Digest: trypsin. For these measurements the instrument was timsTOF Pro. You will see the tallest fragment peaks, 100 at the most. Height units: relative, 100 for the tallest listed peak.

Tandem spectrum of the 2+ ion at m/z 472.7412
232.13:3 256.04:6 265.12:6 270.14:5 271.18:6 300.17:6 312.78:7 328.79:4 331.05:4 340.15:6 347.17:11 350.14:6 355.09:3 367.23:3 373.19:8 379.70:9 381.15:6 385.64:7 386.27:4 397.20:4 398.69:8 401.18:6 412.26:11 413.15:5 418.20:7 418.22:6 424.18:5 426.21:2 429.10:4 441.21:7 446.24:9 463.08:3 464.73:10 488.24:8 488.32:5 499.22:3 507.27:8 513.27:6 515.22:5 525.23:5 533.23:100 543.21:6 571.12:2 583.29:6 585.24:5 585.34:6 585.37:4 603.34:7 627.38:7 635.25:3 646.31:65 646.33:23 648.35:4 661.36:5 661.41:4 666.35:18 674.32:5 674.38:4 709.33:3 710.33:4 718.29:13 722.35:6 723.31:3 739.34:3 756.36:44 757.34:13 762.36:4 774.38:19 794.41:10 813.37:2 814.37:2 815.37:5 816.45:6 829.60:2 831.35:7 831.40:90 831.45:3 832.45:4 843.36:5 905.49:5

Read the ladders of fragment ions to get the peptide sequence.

For precursor m/z 472.7412 and charge 2+: neutral mass 943.468 Da.

y-ion ladder, read starting at the C-terminus, from H2O plus a proton (19.018):
y(n) 347.17: +328.15 = an unresolved gap
y(n) 418.20: +71.03 = A
y(n) 533.23: +115.03 = D
y(n) 646.31: +113.08 = L/I
y(n) 774.38: +128.07 = Q
y(n) 831.40: +57.02 = G
From the final y ion to the whole peptide (MH+): 113.08 = L/I

From these steps alone: LGQLDA[328.15]. L is written for L/I.

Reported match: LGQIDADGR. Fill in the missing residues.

DGR weighs 328.150, for the gap of 328.15.
Peptide mass: 943.472 Da (calculated).

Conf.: firm, 99%
Peak identities:
- 347.17: y3
- 418.20: y4
- 533.23: y5
- 646.31: y6
- 774.38: y7
- 831.40: y8
- 412.26: b4
- 401.18: y4-NH3
- 515.22: y5-H2O
- 756.36: y7-H2O
- 757.34: y7-NH3
- 813.37: y8-H2O
- 814.37: y8-NH3
- 271.18: a3